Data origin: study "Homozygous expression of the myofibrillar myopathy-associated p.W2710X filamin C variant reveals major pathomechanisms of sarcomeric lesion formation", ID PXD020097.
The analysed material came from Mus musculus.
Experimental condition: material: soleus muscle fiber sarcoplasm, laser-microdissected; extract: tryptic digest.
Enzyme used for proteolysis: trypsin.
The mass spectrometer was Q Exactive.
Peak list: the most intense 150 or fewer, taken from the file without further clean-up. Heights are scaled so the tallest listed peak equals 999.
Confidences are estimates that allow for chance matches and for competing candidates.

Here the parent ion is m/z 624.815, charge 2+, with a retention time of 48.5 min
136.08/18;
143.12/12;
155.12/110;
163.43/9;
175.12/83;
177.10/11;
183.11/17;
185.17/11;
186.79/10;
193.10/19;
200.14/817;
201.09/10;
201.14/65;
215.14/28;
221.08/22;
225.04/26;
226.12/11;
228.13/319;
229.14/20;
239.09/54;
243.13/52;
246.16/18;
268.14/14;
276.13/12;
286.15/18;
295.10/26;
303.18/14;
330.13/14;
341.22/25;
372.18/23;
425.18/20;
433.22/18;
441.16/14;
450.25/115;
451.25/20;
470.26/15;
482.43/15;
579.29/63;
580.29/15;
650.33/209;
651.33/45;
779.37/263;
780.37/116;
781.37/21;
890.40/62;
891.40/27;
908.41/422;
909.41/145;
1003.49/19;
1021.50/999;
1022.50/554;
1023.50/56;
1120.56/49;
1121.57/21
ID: [Carbamidomethyl]-AVLEEAEFQR
Match confidence: very likely, 85%
Alternative assignments: anything else [long shot, 15%]
Elemental formula: C54H85N15O19
Monoisotopic mass: 1247.6146 Da
Share of listed intensity explained: 91%
Cleavages seen: 9 of 9
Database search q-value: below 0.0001
Protein match: Myomesin 2 (Myom2, Q14BI5)
Protein positions: 1112-1121
Species: Mus musculus
Neutral mass: 1247.615 Da
Order not fixed by the main ion series: none
Assigned peaks: y8 1021.50, a2 200.14, y8 isotope 1022.50, y7 908.41, b2 228.13, y6 779.37, y5 650.33, y7 isotope 909.41, y6 isotope 780.37, y3 450.25, y1 175.12, a2 isotope 201.14, y4 579.29, y7-H2O 890.40, y8 2nd isotope 1023.50, int LE 243.13, y9 1120.56, y5 isotope 651.33, int LE-CO 215.14, y7-H2O isotope 891.40, b3 341.22, int LEE 372.18, y9 isotope 1121.57, b2 isotope 229.14, y3 isotope 451.25, y8-H2O 1003.49, y3-NH3 433.22, y2-NH3 286.15, y4 isotope 580.29, b4 470.26, int EEA 330.13, y2 303.18, int FQ 276.13, int EA 201.09